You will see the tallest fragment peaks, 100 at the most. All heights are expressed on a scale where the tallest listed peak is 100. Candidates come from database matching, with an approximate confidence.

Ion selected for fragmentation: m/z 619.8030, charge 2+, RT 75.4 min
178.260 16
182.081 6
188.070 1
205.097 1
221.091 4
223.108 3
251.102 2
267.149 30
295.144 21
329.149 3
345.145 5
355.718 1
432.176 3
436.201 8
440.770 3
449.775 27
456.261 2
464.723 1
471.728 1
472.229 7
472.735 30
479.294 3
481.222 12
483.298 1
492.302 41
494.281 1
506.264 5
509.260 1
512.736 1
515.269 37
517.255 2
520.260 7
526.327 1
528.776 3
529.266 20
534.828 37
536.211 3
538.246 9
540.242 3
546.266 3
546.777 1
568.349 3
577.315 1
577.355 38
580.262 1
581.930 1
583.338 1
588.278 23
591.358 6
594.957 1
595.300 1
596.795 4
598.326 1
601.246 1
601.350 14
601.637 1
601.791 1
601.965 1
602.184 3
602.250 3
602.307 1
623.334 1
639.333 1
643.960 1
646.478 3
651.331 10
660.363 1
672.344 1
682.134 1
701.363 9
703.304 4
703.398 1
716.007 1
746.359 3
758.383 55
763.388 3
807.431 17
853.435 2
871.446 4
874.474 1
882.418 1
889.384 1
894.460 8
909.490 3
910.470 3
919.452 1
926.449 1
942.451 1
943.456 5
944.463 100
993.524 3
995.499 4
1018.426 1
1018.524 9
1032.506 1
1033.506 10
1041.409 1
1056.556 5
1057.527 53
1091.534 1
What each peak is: 182.081 y1 | 223.108 internal-SY-CO | 251.102 internal-SY | 267.149 a2 | 295.144 b2 | 345.145 y2 | 432.176 y3 | 472.735 y7^2 | 481.222 b3 | 520.260 b8-H2O^2 | 529.266 b8^2 | 538.246 b4 | 546.266 y8^2 | 588.278 y4 | 623.334 a5 | 651.331 b5 | 701.363 y5 | 758.383 y6 | 807.431 b6 | 894.460 b7 | 926.449 y7-H2O | 944.463 y7 | 1057.527 b8 | 1091.534 y8
What it could be:
1. FFWGLRSYY - confident
Mods: none | Mass error: -0.5 ppm | Matched intensity: 53% | Bonds covered: 8 of 8 | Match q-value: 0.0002 | From protein: Melanoma-associated antigen D2 (MAGED2, Q9UNF1) | Protein positions: 441-449

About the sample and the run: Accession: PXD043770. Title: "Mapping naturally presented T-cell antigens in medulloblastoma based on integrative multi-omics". Biological source: Homo sapiens. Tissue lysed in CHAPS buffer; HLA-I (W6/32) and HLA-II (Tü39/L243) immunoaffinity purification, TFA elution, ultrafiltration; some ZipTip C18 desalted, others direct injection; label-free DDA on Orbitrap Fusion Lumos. Sample details: material: brain tumor tissue; clinical group: medulloblastoma; extract: HLA class I immunoprecipitation (W6/32). No protease step here; the peptides were measured undigested. The instrument was Orbitrap Fusion Lumos, and the fragmentation method was CID.